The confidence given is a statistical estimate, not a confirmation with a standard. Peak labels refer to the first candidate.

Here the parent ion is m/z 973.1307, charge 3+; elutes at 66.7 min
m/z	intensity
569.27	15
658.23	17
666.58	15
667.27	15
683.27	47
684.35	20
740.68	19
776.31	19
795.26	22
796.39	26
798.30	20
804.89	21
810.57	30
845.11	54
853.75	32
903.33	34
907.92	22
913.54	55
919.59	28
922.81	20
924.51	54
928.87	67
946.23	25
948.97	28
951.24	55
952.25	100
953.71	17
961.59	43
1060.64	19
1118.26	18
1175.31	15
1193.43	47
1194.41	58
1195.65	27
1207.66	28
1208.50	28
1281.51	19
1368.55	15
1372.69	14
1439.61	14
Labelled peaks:
- y5, 569.27
- y6 +N, 683.27
- y7 +D, 798.30
- y11, 1193.43
- y22 2+, 1194.41
- b4, 658.23
- b5 +H, 795.26
- b18 2+, 1060.64
- b19 2+ +D, 1118.26
- b20 2+ +N, 1175.31
- b7-NH3, 952.25
- b14-H2O 2+, 853.75
- y6 iso1, 684.35
Leading candidate: (tmt)-TQAQHSSPGEM(ox)ASS(ph)PQGLDNPALLR - toss-up, 40%; (tmt)-TQAQHSS(ph)PGEM(ox)ASSPQGLDNPALLR - long shot, 30%; (tmt)-TQAQHS(ph)SPGEM(ox)ASSPQGLDNPALLR - long shot, 10%; (tmt)-TQAQHSSPGEM(ox)AS(ph)SPQGLDNPALLR - long shot, 5%
The doubt is over which residue is modified.
Species: Mus musculus
Measured neutral mass: 2916.370 Da

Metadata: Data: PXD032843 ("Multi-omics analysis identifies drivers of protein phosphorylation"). Derived from Mus musculus. Sample conditions: strain: Collaborative Cross strains (mixed in multiplex); material: liver; treatment: fasted 6 hours; extract: Fe-NTA phosphopeptide enrichment; multiplexed samples: male and female mice of 58 Collaborative Cross strains plus pooled reference. Cleavage enzyme: trypsin. Ion dissociation was performed by CID. Low-resolution MS/MS; allow 0.5 m/z on fragment masses.